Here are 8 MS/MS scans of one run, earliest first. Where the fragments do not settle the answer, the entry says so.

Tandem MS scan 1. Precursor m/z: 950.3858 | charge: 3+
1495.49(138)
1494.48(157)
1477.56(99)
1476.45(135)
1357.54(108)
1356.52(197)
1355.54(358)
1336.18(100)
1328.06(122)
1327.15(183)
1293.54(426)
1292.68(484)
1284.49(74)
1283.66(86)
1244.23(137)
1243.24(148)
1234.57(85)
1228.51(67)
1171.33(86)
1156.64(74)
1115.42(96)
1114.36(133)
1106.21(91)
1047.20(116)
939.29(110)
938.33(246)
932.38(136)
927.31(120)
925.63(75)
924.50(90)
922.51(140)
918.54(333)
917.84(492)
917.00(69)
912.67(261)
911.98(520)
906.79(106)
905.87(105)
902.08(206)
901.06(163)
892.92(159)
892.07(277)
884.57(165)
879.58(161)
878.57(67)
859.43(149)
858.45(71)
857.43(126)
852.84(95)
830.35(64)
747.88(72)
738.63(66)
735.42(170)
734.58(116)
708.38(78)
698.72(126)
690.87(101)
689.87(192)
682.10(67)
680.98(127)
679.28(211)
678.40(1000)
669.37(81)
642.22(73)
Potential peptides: {"S(ph)RTLS(ph)QSSESGTLPSGPPGHTMEVSC(cam)": 0.10, "SRTLS(ph)QS(ph)SESGTLPSGPPGHTMEVSC(cam)": 0.10, "S(ph)RTLSQS(ph)SESGTLPSGPPGHTMEVSC(cam)": 0.05, "SRTLS(ph)QSS(ph)ESGTLPSGPPGHTMEVSC(cam)": 0.05}
Labelled peaks under the best match:
1495.49(138) b13 13C
1494.48(157) b13
1477.56(99) none
1476.45(135) none
1357.54(108) none
1356.52(197) y13 13C
1355.54(358) y13
1336.18(100) b25²⁺
1328.06(122) none
1327.15(183) b25-H2O²⁺
1293.54(426) none
1292.68(484) b24²⁺
1284.49(74) none
1283.66(86) b24-H2O²⁺ or b12-H3PO4
1244.23(137) none
1243.24(148) b23²⁺
1234.57(85) none
1228.51(67) none
1171.33(86) y11
1156.64(74) y22²⁺
1115.42(96) y10 13C
1114.36(133) y10
1106.21(91) none
1047.20(116) none
939.29(110) none
938.33(246) none
932.38(136) none
927.31(120) none
925.63(75) none
924.50(90) none
922.51(140) none
918.54(333) none
917.84(492) precursor-H3PO4³⁺
917.00(69) none
912.67(261) none
911.98(520) none
906.79(106) none
905.87(105) none
902.08(206) none
901.06(163) none
892.92(159) none
892.07(277) none
884.57(165) none
879.58(161) none
878.57(67) none
859.43(149) b16-H2O²⁺
858.45(71) none
857.43(126) y17²⁺
852.84(95) none
830.35(64) none
747.88(72) none
738.63(66) none
735.42(170) none
734.58(116) none
708.38(78) y6-H2O
698.72(126) b13-H3PO4²⁺
690.87(101) none
689.87(192) none
682.10(67) none
680.98(127) none
679.28(211) none
678.40(1000) y13²⁺
669.37(81) none
642.22(73) b12-H3PO4²⁺

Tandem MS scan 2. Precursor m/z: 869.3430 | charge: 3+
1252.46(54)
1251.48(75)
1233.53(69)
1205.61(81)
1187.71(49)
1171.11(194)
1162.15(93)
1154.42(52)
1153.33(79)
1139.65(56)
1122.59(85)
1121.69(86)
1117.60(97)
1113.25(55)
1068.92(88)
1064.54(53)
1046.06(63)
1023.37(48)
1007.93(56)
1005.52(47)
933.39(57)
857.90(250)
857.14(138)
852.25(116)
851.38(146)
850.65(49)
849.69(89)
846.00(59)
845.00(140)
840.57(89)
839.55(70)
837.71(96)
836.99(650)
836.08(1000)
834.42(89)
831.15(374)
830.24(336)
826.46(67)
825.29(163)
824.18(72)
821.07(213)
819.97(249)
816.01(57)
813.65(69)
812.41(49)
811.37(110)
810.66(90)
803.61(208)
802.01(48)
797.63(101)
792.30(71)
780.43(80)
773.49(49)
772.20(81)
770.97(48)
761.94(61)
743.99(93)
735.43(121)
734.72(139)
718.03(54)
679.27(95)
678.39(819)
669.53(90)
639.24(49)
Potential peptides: {"TLS(ph)QSS(ph)ESGTLPSGPPGHTMEVSC(cam)": 0.15, "TLS(ph)QS(ph)SESGTLPSGPPGHTMEVSC(cam)": 0.10, "T(ph)LSQSS(ph)ESGTLPSGPPGHTMEVSC(cam)": 0.10, "T(ph)LSQS(ph)SESGTLPSGPPGHTMEVSC(cam)": 0.10}
Labelled peaks under the best match:
1252.46(54) b11 13C
1251.48(75) b11
1233.53(69) b11-H2O
1205.61(81) b23-H2O²⁺
1187.71(49) none
1171.11(194) b22²⁺
1162.15(93) b22-H2O²⁺
1154.42(52) none
1153.33(79) none
1139.65(56) none
1122.59(85) none
1121.69(86) b21²⁺
1117.60(97) none
1113.25(55) none
1068.92(88) none
1064.54(53) none
1046.06(63) none
1023.37(48) none
1007.93(56) b20-H3PO4²⁺
1005.52(47) y19²⁺
933.39(57) none
857.90(250) none
857.14(138) none
852.25(116) none
851.38(146) none
850.65(49) none
849.69(89) none
846.00(59) none
845.00(140) none
840.57(89) none
839.55(70) none
837.71(96) none
836.99(650) none
836.08(1000) none
834.42(89) none
831.15(374) none
830.24(336) none
826.46(67) none
825.29(163) none
824.18(72) none
821.07(213) none
819.97(249) none
816.01(57) none
813.65(69) none
812.41(49) none
811.37(110) none
810.66(90) none
803.61(208) none
802.01(48) none
797.63(101) none
792.30(71) none
780.43(80) none
773.49(49) none
772.20(81) none
770.97(48) none
761.94(61) none
743.99(93) none
735.43(121) none
734.72(139) y14²⁺
718.03(54) none
679.27(95) none
678.39(819) y13²⁺
669.53(90) b13-H3PO4²⁺ or y13-H2O²⁺
639.24(49) none

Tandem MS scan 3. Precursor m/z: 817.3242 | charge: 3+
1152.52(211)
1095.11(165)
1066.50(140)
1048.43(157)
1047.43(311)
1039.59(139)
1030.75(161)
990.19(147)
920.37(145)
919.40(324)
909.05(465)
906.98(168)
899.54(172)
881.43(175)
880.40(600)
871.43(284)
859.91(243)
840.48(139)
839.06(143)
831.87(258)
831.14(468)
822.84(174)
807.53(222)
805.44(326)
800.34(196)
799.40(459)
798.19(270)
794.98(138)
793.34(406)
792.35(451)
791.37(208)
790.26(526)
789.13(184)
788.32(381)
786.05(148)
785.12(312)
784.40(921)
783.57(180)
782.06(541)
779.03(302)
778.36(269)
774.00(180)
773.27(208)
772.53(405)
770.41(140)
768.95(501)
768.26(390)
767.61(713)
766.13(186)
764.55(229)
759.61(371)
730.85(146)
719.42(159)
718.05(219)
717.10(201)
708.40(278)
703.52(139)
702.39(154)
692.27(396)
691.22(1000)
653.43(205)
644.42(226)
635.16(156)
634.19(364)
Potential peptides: {"RDS(ph)LTS(ph)PEDELGAEVGDEAGDK": 0.65, "RDSLT(ph)S(ph)PEDELGAEVGDEAGDK": 0.25, "RDS(ph)LT(ph)SPEDELGAEVGDEAGDK": 0.10}
Labelled peaks under the best match:
1152.52(211) b21²⁺
1095.11(165) b20²⁺
1066.50(140) b19²⁺
1048.43(157) y11 13C
1047.43(311) y11
1039.59(139) none
1030.75(161) b18²⁺
990.19(147) none
920.37(145) y9 13C
919.40(324) y9
909.05(465) b16²⁺
906.98(168) none
899.54(172) y17²⁺
881.43(175) none
880.40(600) b15²⁺
871.43(284) none
859.91(243) b16-H3PO4²⁺
840.48(139) none
839.06(143) none
831.87(258) none
831.14(468) none
822.84(174) none
807.53(222) none
805.44(326) none
800.34(196) none
799.40(459) none
798.19(270) none
794.98(138) none
793.34(406) none
792.35(451) none
791.37(208) y8 13C
790.26(526) y8
789.13(184) none
788.32(381) none
786.05(148) none
785.12(312) precursor-H3PO4³⁺
784.40(921) none
783.57(180) none
782.06(541) b14-H3PO4²⁺
779.03(302) none
778.36(269) none
774.00(180) none
773.27(208) y8-NH3
772.53(405) none
770.41(140) none
768.95(501) none
768.26(390) none
767.61(713) y15²⁺
766.13(186) b13²⁺
764.55(229) none
759.61(371) none
730.85(146) b12²⁺
719.42(159) none
718.05(219) none
717.10(201) none
708.40(278) none
703.52(139) none
702.39(154) b11²⁺
692.27(396) y7 13C
691.22(1000) y7
653.43(205) b11-H3PO4²⁺
644.42(226) none
635.16(156) none
634.19(364) y6

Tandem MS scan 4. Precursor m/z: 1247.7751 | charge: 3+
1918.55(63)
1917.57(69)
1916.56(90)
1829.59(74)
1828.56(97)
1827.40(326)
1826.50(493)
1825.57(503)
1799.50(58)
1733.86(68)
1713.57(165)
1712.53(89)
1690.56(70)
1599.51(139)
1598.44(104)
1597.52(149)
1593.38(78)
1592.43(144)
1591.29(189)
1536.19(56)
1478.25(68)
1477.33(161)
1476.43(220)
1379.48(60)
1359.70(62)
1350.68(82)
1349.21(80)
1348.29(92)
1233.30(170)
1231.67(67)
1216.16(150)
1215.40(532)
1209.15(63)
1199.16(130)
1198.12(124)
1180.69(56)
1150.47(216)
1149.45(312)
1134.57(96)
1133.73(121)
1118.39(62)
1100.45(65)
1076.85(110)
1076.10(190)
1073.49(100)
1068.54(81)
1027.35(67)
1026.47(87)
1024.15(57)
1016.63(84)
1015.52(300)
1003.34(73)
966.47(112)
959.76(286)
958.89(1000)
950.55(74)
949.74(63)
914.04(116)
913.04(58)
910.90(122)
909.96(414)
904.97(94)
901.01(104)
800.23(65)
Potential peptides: {"FSEM(ox)MDHMGGDEDVDLPEVDGADDDSQDS(ph)DDEK": 0.25, "FSEMMDHM(ox)GGDEDVDLPEVDGADDDSQDS(ph)DDEK": 0.25, "FSEMM(ox)DHMGGDEDVDLPEVDGADDDSQDS(ph)DDEK": 0.25, "FSEM(ox)MDHMGGDEDVDLPEVDGADDDS(ph)QDSDDEK": 0.10}
Labelled peaks under the best match:
1918.55(63) none
1917.57(69) y17 13C
1916.56(90) y17
1829.59(74) none
1828.56(97) none
1827.40(326) none
1826.50(493) b16 13C
1825.57(503) b16
1799.50(58) none
1733.86(68) none
1713.57(165) none
1712.53(89) b15
1690.56(70) y15
1599.51(139) none
1598.44(104) b14 13C
1597.52(149) b14
1593.38(78) none
1592.43(144) y14 13C
1591.29(189) y14
1536.19(56) none
1478.25(68) none
1477.33(161) y13 13C
1476.43(220) y13
1379.48(60) none
1359.70(62) none
1350.68(82) none
1349.21(80) y11 13C
1348.29(92) y11
1233.30(170) y10
1231.67(67) none
1216.16(150) none
1215.40(532) precursor-H3PO4³⁺
1209.15(63) none
1199.16(130) none
1198.12(124) none
1180.69(56) none
1150.47(216) none
1149.45(312) none
1134.57(96) none
1133.73(121) b20²⁺
1118.39(62) y9
1100.45(65) none
1076.85(110) none
1076.10(190) b19²⁺
1073.49(100) none
1068.54(81) none
1027.35(67) none
1026.47(87) b18²⁺
1024.15(57) none
1016.63(84) none
1015.52(300) y18²⁺
1003.34(73) y8
966.47(112) y18-H3PO4²⁺
959.76(286) none
958.89(1000) y17²⁺
950.55(74) none
949.74(63) y17-H2O²⁺
914.04(116) none
913.04(58) none
910.90(122) none
909.96(414) y17-H3PO4²⁺ or y16²⁺
904.97(94) none
901.01(104) none
800.23(65) none

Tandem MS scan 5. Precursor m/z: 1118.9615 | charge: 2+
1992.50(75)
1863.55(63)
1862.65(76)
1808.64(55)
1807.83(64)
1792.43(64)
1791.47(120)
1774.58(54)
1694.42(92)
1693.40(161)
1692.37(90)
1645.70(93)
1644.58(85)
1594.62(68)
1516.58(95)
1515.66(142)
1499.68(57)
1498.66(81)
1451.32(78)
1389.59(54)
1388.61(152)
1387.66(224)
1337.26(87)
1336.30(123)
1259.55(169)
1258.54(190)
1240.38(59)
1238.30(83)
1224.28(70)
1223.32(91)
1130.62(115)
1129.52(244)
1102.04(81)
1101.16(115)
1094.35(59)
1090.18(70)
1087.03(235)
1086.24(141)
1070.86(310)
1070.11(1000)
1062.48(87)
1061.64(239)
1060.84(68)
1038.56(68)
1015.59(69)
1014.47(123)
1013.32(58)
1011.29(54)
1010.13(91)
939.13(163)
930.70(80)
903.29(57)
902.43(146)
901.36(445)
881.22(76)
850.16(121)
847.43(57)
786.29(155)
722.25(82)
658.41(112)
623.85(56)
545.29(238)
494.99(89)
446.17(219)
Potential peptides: {"M(ox)DS(ph)YEQEEDIDQIVAEVK": 0.99}
Labelled peaks:
1992.50(75) none
1863.55(63) b15 13C
1862.65(76) b15
1808.64(55) y15 13C
1807.83(64) y15
1792.43(64) b14 13C
1791.47(120) b14
1774.58(54) b14-NH3
1694.42(92) none
1693.40(161) none
1692.37(90) b13
1645.70(93) y14 13C
1644.58(85) y14
1594.62(68) b13-H3PO4
1516.58(95) y13 13C
1515.66(142) y13
1499.68(57) y13-NH3 13C
1498.66(81) y13-NH3
1451.32(78) b11
1389.59(54) none
1388.61(152) y12 13C
1387.66(224) y12
1337.26(87) b10 13C
1336.30(123) b10
1259.55(169) y11 13C
1258.54(190) y11
1240.38(59) none
1238.30(83) b10-H3PO4
1224.28(70) b9 13C
1223.32(91) b9
1130.62(115) y10 13C
1129.52(244) y10
1102.04(81) none
1101.16(115) none
1094.35(59) none
1090.18(70) b8-H2O
1087.03(235) none
1086.24(141) none
1070.86(310) none
1070.11(1000) precursor-H3PO4²⁺
1062.48(87) none
1061.64(239) none
1060.84(68) none
1038.56(68) none
1015.59(69) y9 13C
1014.47(123) y9
1013.32(58) none
1011.29(54) b8-H3PO4 13C
1010.13(91) b8-H3PO4
939.13(163) y16-H3PO4²⁺
930.70(80) none
903.29(57) none
902.43(146) y8 13C
901.36(445) y8
881.22(76) b7-H3PO4
850.16(121) b6
847.43(57) none
786.29(155) y7
722.25(82) b5
658.41(112) y6
623.85(56) none
545.29(238) y5
494.99(89) b4-H3PO4
446.17(219) y4

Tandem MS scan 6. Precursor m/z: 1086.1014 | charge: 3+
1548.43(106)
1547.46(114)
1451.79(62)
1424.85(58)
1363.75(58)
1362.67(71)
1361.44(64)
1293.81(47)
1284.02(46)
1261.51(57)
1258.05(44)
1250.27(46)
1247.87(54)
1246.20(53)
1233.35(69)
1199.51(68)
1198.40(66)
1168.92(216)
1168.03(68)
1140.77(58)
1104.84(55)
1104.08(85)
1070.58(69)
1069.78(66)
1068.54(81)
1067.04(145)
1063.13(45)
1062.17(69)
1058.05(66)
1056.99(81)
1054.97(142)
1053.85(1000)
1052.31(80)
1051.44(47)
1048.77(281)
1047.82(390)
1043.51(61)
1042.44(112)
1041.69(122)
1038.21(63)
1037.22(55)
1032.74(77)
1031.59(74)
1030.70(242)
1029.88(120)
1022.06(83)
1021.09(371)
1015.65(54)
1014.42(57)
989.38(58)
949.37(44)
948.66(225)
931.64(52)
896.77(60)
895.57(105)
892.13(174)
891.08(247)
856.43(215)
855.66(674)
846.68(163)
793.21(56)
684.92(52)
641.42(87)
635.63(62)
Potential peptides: {"(ac)-AS(ph)ES(ph)DTEEFYDAPEDVHLGTGYPVGSPGK": 0.50, "(ac)-ASES(ph)DT(ph)EEFYDAPEDVHLGTGYPVGSPGK": 0.20, "(ac)-AS(ph)ESDT(ph)EEFYDAPEDVHLGTGYPVGSPGK": 0.20}
Labelled peaks under the best match:
1548.43(106) b12 13C
1547.46(114) b12
1451.79(62) none
1424.85(58) none
1363.75(58) none
1362.67(71) none
1361.44(64) b10
1293.81(47) none
1284.02(46) none
1261.51(57) none
1258.05(44) none
1250.27(46) none
1247.87(54) none
1246.20(53) none
1233.35(69) none
1199.51(68) none
1198.40(66) none
1168.92(216) none
1168.03(68) y22²⁺
1140.77(58) none
1104.84(55) none
1104.08(85) none
1070.58(69) b18-H3PO4²⁺
1069.78(66) none
1068.54(81) none
1067.04(145) none
1063.13(45) none
1062.17(69) none
1058.05(66) none
1056.99(81) none
1054.97(142) none
1053.85(1000) precursor-H3PO4³⁺
1052.31(80) none
1051.44(47) b8
1048.77(281) none
1047.82(390) none
1043.51(61) none
1042.44(112) none
1041.69(122) none
1038.21(63) none
1037.22(55) none
1032.74(77) none
1031.59(74) none
1030.70(242) none
1029.88(120) y20²⁺
1022.06(83) none
1021.09(371) y20-H2O²⁺
1015.65(54) none
1014.42(57) none
989.38(58) none
949.37(44) none
948.66(225) y19²⁺
931.64(52) none
896.77(60) none
895.57(105) none
892.13(174) none
891.08(247) y18²⁺
856.43(215) none
855.66(674) y17²⁺
846.68(163) y17-H2O²⁺
793.21(56) b6
684.92(52) y14²⁺
641.42(87) y7
635.63(62) none

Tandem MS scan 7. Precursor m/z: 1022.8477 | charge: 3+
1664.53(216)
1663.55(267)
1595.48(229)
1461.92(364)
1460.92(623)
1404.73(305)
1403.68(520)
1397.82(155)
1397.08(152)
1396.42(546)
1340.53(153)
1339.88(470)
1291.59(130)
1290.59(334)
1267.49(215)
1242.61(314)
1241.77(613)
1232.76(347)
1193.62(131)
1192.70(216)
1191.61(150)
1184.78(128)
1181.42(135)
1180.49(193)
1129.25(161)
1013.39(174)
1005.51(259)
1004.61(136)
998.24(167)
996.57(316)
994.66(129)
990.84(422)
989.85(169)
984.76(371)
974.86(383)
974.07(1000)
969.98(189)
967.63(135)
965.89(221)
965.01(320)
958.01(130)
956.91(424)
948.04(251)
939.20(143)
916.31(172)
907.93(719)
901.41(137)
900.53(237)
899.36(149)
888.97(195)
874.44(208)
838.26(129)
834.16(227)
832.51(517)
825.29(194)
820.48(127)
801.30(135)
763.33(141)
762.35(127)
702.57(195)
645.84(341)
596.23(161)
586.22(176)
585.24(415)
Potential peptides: {"ASALSEHISPVVVIPAEVSS(ph)PDSEPVLEK": 0.85, "ASALSEHISPVVVIPAEVS(ph)SPDSEPVLEK": 0.15}
Labelled peaks under the best match:
1664.53(216) y15 13C
1663.55(267) y15
1595.48(229) none
1461.92(364) none
1460.92(623) b28²⁺
1404.73(305) b14 13C
1403.68(520) b14
1397.82(155) none
1397.08(152) none
1396.42(546) b27²⁺
1340.53(153) none
1339.88(470) b26²⁺
1291.59(130) none
1290.59(334) b13 or b26-H3PO4²⁺
1267.49(215) y11
1242.61(314) none
1241.77(613) b24²⁺
1232.76(347) b24-H2O²⁺
1193.62(131) none
1192.70(216) b24-H3PO4²⁺
1191.61(150) b12
1184.78(128) none
1181.42(135) y10 13C
1180.49(193) y10
1129.25(161) none
1013.39(174) y9
1005.51(259) none
1004.61(136) none
998.24(167) none
996.57(316) none
994.66(129) none
990.84(422) none
989.85(169) none
984.76(371) none
974.86(383) none
974.07(1000) none
969.98(189) none
967.63(135) none
965.89(221) none
965.01(320) none
958.01(130) none
956.91(424) none
948.04(251) none
939.20(143) y18-H3PO4²⁺
916.31(172) y8
907.93(719) none
901.41(137) none
900.53(237) b18²⁺
899.36(149) y8-NH3
888.97(195) y16²⁺
874.44(208) none
838.26(129) none
834.16(227) none
832.51(517) y15²⁺
825.29(194) none
820.48(127) none
801.30(135) y7
763.33(141) none
762.35(127) none
702.57(195) b14²⁺
645.84(341) b13²⁺
596.23(161) b12²⁺
586.22(176) y5 13C
585.24(415) y5

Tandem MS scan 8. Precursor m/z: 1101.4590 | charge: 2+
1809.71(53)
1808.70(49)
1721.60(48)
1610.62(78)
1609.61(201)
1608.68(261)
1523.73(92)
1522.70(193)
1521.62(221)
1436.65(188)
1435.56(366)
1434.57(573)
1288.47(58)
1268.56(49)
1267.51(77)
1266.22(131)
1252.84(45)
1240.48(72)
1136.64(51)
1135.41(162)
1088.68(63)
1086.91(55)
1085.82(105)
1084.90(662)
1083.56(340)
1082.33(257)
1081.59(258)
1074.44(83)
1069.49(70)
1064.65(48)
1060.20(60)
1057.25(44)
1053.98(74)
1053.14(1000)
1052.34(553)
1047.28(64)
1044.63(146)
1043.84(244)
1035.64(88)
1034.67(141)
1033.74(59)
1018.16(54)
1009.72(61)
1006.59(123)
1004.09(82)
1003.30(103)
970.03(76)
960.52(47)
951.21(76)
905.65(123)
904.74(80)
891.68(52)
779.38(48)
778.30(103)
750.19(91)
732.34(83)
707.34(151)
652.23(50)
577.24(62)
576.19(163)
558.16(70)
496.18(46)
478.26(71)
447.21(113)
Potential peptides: {"S(ph)PESLSSPAMEDLAMEWGGK": 0.95}
Labelled peaks:
1809.71(53) y17 13C
1808.70(49) y17
1721.60(48) y16
1610.62(78) none
1609.61(201) y15 13C
1608.68(261) y15
1523.73(92) none
1522.70(193) y14 13C
1521.62(221) y14
1436.65(188) none
1435.56(366) y13 13C
1434.57(573) y13
1288.47(58) none
1268.56(49) none
1267.51(77) none
1266.22(131) none
1252.84(45) none
1240.48(72) none
1136.64(51) none
1135.41(162) y10
1088.68(63) none
1086.91(55) none
1085.82(105) none
1084.90(662) none
1083.56(340) none
1082.33(257) none
1081.59(258) none
1074.44(83) none
1069.49(70) none
1064.65(48) none
1060.20(60) none
1057.25(44) none
1053.98(74) none
1053.14(1000) none
1052.34(553) precursor-H3PO4²⁺
1047.28(64) none
1044.63(146) none
1043.84(244) none
1035.64(88) none
1034.67(141) none
1033.74(59) none
1018.16(54) y19²⁺
1009.72(61) none
1006.59(123) y9
1004.09(82) none
1003.30(103) none
970.03(76) none
960.52(47) y18-H2O²⁺
951.21(76) none
905.65(123) none
904.74(80) none
891.68(52) none
779.38(48) y7 13C
778.30(103) y7
750.19(91) b7-H2O
732.34(83) none
707.34(151) y6
652.23(50) none
577.24(62) none
576.19(163) y5 or b5-H2O
558.16(70) y5-H2O
496.18(46) b5-H3PO4
478.26(71) none
447.21(113) y4

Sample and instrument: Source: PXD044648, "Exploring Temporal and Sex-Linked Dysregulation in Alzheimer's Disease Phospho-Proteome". The specimen is from Mus musculus. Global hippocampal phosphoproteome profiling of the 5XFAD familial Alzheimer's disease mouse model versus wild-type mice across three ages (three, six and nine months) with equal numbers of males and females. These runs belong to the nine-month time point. Sample conditions: material: hippocampus; time: 9 months of age; extract: TiO2-enriched phosphopeptides. enzyme=trypsin. Acquisition details: instrument LTQ Orbitrap Elite, fragmentation CID. Fragment tolerance: 0.5 m/z.